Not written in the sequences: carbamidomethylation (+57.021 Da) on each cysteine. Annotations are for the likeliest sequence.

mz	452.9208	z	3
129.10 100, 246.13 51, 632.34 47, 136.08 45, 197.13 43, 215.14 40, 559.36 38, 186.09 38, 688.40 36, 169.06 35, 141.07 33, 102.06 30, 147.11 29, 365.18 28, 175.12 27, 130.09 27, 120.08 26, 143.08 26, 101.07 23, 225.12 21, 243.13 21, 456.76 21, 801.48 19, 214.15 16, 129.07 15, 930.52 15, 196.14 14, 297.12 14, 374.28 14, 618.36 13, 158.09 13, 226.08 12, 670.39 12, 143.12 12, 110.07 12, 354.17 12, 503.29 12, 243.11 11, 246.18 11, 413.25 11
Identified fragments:
- y(1) +K, 147.11
- y(2) +V, 246.18
- y(3) +K, 374.28
- y(5) +GQ, 559.36
- y(6) +E, 688.40
- y(7) +I, 801.48
- y(8) +E, 930.52
- b(2) +AN, 186.09
- y(1)-H2O, 129.10
- y(1)-NH3, 130.09
- y(6)-H2O, 670.39
- y(8)-H2O++, 456.76
- b(2)-NH3, 169.06
- b(3)-NH3, 297.12
- a(2), 158.09
- immonium Q, 101.07
- immonium E, 102.06
Proposed peptide: ANQIEIEGQKVK - firm
Mods: none
Molecular formula: C58H101N17O20
Theoretical neutral mass: 1355.7409 Da
Share of listed intensity explained: 46%
Backbone bonds with an ion: 8 of 11
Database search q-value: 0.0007
Protein: Uncharacterized protein (DPMN_034226, A0A9D4M8K8)
Protein positions: 177-188
Organism: Dreissena polymorpha

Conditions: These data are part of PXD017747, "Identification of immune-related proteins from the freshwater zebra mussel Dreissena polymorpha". The sample under study is from Dreissena polymorpha. Cleavage enzyme: trypsin. Instrument | Q Exactive HF.